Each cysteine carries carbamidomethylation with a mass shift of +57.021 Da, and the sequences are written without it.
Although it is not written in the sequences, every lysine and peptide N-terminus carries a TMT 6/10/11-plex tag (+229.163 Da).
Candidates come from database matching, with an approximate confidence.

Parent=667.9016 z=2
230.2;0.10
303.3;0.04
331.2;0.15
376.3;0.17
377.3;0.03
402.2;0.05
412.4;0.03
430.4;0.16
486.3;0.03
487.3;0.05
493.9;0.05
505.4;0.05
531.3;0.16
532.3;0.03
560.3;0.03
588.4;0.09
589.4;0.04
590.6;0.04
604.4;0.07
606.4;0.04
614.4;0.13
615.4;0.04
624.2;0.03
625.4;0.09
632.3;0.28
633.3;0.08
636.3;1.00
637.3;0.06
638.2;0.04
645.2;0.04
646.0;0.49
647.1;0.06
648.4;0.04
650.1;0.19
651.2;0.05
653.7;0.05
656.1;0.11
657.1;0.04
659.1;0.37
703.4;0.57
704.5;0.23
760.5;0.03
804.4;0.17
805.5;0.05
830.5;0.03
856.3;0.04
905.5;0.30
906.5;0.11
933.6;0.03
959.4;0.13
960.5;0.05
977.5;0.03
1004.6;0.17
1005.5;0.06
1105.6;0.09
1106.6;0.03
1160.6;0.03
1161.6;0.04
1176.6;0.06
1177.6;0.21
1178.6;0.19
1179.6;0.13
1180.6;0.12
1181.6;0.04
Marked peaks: 303.3: a1, 331.2: b1, 376.3: y1, 377.3: y1 isotope, 402.2: a2, 412.4: b2-H2O, 430.4: b2, 487.3: y2-H2O, 505.4: y2, 531.3: b3, 532.3: b3 isotope, 588.4: y3-H2O, 604.4: a4, 606.4: y3, 614.4: b4-H2O, 615.4: b4-H2O isotope, 632.3: b4, 633.3: b4 isotope, 659.1: p-H2O^2, 703.4: y4, 704.5: y4 isotope, 804.4: y5, 805.5: y5 isotope, 830.5: b6, 905.5: y6, 906.5: y6 isotope, 959.4: b7, 960.5: b7 isotope, 1004.6: y7, 1005.5: y7 isotope
Peptide candidates:
* TVTTPTEK, probability 0.99
PTMs: only the fixed ones; Calculated monoisotopic mass: 1333.7859 Da; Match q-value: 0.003; From protein: Opioid growth factor receptor-like protein 1 (OGFRL1, Q5TC84); Residues: 410-417; Taxon: Homo sapiens; Neutral mass: 1333.789 Da; Residues the ladder does not order: none

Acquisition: The biological material was derived from Homo sapiens. The sample: strain: OCI-AML3; material: cells. Proteins were proteolysed with trypsin. Ions fragmented via CID. The fragment scans are low resolution (about ±0.5 m/z).